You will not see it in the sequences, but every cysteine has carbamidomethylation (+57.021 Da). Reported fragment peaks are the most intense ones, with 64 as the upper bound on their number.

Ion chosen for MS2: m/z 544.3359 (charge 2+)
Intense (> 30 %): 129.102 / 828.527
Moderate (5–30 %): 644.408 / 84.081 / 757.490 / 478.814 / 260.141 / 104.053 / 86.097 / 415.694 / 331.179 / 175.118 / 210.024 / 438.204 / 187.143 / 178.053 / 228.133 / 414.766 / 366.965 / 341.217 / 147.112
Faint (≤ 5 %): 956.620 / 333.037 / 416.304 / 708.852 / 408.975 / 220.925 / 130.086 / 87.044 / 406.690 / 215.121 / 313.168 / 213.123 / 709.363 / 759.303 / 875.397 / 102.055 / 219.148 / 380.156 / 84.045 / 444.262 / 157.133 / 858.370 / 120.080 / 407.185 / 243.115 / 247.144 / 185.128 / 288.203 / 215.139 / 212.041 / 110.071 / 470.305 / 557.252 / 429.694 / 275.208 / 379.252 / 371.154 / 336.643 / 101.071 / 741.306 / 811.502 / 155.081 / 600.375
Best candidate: MKAIVEKLR
Est. probability: 99%
Not ruled out: none in contention
Mods: none; Formula: C48H90N14O12S; Calculated mass: 1086.6583 Da; From protein: X-ray repair cross-complementing protein 6 (XRCC6, P12956); Residues: 462-470; Taxon: Homo sapiens; Order taken from the database: V5-K7
Interpreted peaks: {"y1": 175.118, "y2": 288.203, "y5": 644.408, "y6": 757.490, "y6++": 379.252, "y7": 828.527, "y7++": 414.766, "y8": 956.620, "y8++": 478.814, "b2": 260.141, "b3": 331.179, "b4": 444.262, "y7-NH3": 811.502, "y8-NH3++": 470.305, "b2-NH3": 243.115, "b3-H2O": 313.168, "internal-AI-CO": 157.133, "internal-AI": 185.128, "imm. E-H2O": 84.045, "imm. K-NH3": 84.081, "imm. L/I": 86.097, "imm. E": 102.055, "imm. M": 104.053}

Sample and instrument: Organisms in this study: Homo sapiens and Mus musculus. Protein cleavage by trypsin. The instrument in this experiment was Q Exactive.